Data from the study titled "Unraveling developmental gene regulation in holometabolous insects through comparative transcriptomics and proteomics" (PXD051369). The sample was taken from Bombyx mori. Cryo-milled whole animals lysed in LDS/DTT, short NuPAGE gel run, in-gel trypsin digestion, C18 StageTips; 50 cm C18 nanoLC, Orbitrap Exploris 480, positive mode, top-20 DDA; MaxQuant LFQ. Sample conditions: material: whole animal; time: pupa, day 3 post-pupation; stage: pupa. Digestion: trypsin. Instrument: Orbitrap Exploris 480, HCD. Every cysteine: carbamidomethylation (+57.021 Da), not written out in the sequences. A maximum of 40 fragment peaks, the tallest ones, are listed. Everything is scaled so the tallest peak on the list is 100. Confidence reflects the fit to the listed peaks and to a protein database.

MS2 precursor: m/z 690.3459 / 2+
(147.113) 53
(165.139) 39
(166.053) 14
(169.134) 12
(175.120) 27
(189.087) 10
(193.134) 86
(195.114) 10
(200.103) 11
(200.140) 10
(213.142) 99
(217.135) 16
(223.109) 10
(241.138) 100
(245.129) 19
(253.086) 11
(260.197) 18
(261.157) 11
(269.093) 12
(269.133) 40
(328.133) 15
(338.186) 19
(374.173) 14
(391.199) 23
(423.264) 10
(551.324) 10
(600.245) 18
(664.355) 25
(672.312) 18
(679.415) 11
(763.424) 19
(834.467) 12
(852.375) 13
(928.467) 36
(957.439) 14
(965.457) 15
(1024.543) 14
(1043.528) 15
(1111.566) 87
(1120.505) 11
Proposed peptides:
1. CIASNAVSTEVTK	0.90
Molecular formula: C56H98N16O22S; Calculated mass: 1378.6762 Da; Bond coverage: 4 of 12; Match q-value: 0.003; Measured neutral mass: 1378.677 Da; Order taken from the database: C1-N5, S8-T12
Ion assignments: 147.113 y1, 600.245 b6-NH3, 664.355 y6, 763.424 y7, 834.467 y8